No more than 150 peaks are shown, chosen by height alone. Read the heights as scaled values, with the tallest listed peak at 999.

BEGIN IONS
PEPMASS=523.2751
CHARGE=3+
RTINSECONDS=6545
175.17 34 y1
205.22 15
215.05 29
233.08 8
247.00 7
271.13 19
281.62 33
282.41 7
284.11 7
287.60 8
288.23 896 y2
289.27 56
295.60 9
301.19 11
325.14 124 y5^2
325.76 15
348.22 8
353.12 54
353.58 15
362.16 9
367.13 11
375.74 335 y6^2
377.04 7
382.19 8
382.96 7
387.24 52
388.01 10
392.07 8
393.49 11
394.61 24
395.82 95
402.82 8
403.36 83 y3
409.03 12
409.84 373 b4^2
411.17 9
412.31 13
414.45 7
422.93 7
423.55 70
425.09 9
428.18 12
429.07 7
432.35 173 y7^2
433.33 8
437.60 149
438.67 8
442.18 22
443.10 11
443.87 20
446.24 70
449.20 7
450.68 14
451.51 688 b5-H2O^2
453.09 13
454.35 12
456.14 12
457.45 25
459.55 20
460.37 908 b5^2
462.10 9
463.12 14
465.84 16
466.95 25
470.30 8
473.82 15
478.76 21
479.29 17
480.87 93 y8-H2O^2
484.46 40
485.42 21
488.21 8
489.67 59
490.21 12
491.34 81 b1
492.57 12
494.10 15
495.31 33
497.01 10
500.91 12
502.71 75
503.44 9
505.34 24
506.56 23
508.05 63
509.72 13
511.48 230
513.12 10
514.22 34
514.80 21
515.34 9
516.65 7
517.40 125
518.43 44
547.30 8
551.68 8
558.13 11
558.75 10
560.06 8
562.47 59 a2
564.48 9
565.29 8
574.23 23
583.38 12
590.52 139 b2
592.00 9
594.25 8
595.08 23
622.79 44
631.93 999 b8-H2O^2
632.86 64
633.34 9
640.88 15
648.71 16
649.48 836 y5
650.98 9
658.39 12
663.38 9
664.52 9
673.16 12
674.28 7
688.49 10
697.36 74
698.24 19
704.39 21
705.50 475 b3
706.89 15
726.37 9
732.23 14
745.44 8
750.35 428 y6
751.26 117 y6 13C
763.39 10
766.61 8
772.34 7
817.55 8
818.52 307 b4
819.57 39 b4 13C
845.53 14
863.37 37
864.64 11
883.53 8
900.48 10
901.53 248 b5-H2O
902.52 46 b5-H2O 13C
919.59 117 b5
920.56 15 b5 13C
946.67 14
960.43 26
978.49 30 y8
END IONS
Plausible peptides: {"[+304.2071]-WVDLTMDDIR": "99%"}
PTMs: a TMTpro tag on the N-terminus
Elemental formula: C63[13C]7H111N15[15N]2O21S
Calculated monoisotopic mass: 1566.8037 Da
Mass error: -0.1 ppm
Backbone bonds with an ion: 8 of 9
Protein match: Phosphatidylinositol transfer protein alpha isoform (Pitpna, P53810)
Position in protein: 236-245
Neutral mass: 1566.803 Da
Order not shown by the fragments: M6-D7

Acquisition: Organism of origin: Mus musculus. Sample conditions: material: retina; mixed conditions: nine mouse strains at 4, 12 and 18 months, both sexes, plus pooled carrier channel. Cleavage enzyme: trypsin. Instrument: Orbitrap Eclipse (fragmentation by CID). Fragment tolerance: 0.5 m/z.